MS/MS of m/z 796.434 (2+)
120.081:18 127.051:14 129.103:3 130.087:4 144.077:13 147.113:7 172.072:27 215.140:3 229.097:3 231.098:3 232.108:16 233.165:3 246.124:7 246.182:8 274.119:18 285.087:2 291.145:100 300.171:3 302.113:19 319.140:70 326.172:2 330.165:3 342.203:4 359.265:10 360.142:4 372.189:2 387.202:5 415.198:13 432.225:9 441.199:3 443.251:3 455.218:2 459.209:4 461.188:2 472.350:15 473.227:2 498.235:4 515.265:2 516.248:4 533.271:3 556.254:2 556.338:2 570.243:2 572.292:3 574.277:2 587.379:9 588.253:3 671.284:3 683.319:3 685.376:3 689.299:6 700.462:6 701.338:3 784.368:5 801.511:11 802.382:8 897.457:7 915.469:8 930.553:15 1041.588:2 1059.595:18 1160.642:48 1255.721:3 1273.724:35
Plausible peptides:
1) [+57.0215]-NFLTEETLDLLVK, 60%
Measured neutral mass: 1590.853 Da
Assigned peaks: 120.081 Imm-F, 129.103 y1-H2O, 130.087 y1-NH3, 144.077 a1, 147.113 y1, 172.072 b1, 215.140 int. LT, 231.098 int. TE, 246.182 y2, 291.145 a2, 302.113 b2-NH3, 319.140 b2, 330.165 int. TLD, 342.203 int. LDL, 359.265 y3, 360.142 int. TEE, 415.198 b3-NH3, 432.225 b3, 443.251 int. TLDL, 459.209 int. ETLD, 461.188 int. TEET, 472.350 y4, 473.227 int. LTEE, 515.265 b4-H2O, 516.248 b4-NH3, 533.271 b4, 587.379 y5, 700.462 y6, 801.511 y7, 930.553 y8, 1041.588 y9-H2O, 1059.595 y9, 1160.642 y10, 1255.721 y11-H2O, 1273.724 y11

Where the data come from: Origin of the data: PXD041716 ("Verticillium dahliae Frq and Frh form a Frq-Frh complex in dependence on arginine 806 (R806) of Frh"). The analysed material came from Verticillium dahliae JR2. Proteins were subjected to digestion with trypsin. The mass spectrometer was Q Exactive HF. The software merged each recognised isotope cluster into one peak at charge 1.